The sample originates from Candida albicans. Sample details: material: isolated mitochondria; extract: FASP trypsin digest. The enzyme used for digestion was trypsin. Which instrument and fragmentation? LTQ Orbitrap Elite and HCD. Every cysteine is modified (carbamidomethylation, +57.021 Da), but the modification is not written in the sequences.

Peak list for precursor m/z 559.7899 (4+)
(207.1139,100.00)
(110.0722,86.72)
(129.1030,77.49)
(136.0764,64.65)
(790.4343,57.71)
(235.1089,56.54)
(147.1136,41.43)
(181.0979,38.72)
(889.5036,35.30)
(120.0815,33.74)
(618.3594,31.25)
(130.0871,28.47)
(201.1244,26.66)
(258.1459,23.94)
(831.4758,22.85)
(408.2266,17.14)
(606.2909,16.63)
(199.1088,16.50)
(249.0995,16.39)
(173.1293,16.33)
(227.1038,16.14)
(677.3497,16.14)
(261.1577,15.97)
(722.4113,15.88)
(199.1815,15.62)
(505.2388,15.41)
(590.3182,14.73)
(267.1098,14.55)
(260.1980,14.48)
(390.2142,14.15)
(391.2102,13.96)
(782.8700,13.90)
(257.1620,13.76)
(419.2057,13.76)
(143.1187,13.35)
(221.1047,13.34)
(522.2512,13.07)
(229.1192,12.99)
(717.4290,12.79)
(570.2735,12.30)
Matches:
* EHGIPVHYLEVLSKDEDQK (60%)
Peaks accounted for:
ion	m/z
y1	147.1136
b2	267.1098
y1-H2O	129.1030
y1-NH3	130.0871
y2-H2O	257.1620
y2-NH3	258.1459
b2-H2O	249.0995
b4-H2O	419.2057
imm. H	110.0722
imm. Y	136.0764